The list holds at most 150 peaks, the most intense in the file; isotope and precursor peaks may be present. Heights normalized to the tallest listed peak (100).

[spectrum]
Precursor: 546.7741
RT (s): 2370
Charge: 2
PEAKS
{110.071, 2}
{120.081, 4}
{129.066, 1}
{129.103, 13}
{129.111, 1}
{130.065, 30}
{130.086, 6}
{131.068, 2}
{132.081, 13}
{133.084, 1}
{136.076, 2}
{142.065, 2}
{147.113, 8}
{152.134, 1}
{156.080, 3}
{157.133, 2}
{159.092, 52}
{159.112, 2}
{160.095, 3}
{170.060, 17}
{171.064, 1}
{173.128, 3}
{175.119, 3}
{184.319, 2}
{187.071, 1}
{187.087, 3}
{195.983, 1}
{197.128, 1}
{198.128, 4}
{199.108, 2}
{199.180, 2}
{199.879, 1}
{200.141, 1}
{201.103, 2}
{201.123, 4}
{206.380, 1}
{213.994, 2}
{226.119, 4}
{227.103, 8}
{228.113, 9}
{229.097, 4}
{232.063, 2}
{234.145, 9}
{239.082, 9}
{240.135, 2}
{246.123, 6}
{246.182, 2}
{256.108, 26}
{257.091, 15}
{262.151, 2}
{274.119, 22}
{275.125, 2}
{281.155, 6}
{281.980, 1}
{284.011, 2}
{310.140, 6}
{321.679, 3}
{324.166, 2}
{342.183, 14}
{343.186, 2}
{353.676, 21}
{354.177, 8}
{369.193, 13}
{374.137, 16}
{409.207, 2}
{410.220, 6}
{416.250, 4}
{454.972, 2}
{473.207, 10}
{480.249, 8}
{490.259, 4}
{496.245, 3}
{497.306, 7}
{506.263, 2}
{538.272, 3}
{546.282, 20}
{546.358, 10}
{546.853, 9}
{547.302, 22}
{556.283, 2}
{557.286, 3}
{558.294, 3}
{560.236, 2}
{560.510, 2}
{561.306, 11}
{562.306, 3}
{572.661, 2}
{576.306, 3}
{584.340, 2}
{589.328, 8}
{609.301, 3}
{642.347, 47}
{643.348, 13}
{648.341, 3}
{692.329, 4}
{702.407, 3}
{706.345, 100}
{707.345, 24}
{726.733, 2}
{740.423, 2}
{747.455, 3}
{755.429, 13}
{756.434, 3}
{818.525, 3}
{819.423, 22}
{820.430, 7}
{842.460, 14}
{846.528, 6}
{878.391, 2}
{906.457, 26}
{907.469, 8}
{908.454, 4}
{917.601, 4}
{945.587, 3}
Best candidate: WSLPEM(+15.99)VSK
Confidence: very high
Modified residues: oxidation on M6 | Chemical formula: C49H77N11O15S | Theoretical neutral mass: 1091.5321 Da | Intensity explained: 60% | Backbone bonds with an ion: 6 of 8 | Measured neutral mass: 1091.534 Da
Fragment matches:
| m/z | ion |
|---|---|
| 129.103 | y1-H2O |
| 130.086 | y1-NH3 |
| 147.113 | y1 |
| 159.092 | W immonium |
| 160.095 | W immonium iso1 |
| 173.128 | int SL-CO |
| 199.108 | int PE-CO |
| 201.123 | int SL |
| 227.103 | int PE |
| 234.145 | y2 |
| 246.123 | a2 |
| 256.108 | b2-H2O |
| 274.119 | b2 |
| 275.125 | b2 iso1 |
| 321.679 | y6-CH4SO^2 |
| 353.676 | y6^2 |
| 354.177 | y6^2 iso1 |
| 369.193 | b3-H2O |
| 374.137 | int PEM(+15.99) |
| 410.220 | y7^2 |
| 416.250 | y4-CH4SO |
| 473.207 | int PEM(+15.99)V |
| 480.249 | y4 |
| 560.236 | int PEM(+15.99)VS |
| 642.347 | y6-CH4SO |
| 643.348 | y6-CH4SO iso1 |
| 706.345 | y6 |
| 707.345 | y6 iso1 |
| 755.429 | y7-CH4SO |
| 756.434 | y7-CH4SO iso1 |
| 819.423 | y7 |
| 820.430 | y7 iso1 |
| 842.460 | y8-CH4SO |
| 906.457 | y8 |
| 907.469 | y8 iso1 |

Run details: Sample source (organism): Homo sapiens. Enzyme: trypsin. How were the ions fragmented? By HCD.